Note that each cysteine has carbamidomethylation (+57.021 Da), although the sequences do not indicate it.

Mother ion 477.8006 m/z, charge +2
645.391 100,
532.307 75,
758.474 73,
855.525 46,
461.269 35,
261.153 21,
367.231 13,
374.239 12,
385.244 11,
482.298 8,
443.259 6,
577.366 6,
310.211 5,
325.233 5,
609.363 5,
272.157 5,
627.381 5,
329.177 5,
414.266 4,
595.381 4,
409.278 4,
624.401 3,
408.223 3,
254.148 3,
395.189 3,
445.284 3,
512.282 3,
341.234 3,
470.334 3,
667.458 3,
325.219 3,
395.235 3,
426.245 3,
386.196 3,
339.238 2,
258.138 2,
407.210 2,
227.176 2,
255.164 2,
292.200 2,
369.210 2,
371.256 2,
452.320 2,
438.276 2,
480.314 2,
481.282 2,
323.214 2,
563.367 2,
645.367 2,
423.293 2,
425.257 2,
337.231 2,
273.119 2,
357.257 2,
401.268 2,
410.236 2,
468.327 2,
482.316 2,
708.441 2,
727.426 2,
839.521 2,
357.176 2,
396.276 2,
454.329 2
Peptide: VPLIASIGGK 0.99
Modifications: none
Formula: C44H79N11O12
Calculated monoisotopic mass: 953.5910 Da
Precursor mass error: -4.5 ppm
Cleavages seen: 7 of 9
Precursor neutral mass: 953.587 Da
Order taken from the database: G8-K10
Ion assignments:
internal LI	227.176
internal IAS-H2O	254.148
y3	261.153
internal IAS	272.157
b3-H2O	292.200
b3	310.211
internal ASIG	329.177
y4	374.239
internal LIAS	385.244
b4	423.293
y5-H2O	443.259
y5	461.269
internal PLIAS	482.298
y6	532.307
internal PLIASI	595.381
y7-H2O	627.381
y7	645.391
y8	758.474
y9	855.525

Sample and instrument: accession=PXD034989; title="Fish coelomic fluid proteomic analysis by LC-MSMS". The digesting enzyme was trypsin. For these measurements the instrument was timsTOF Pro.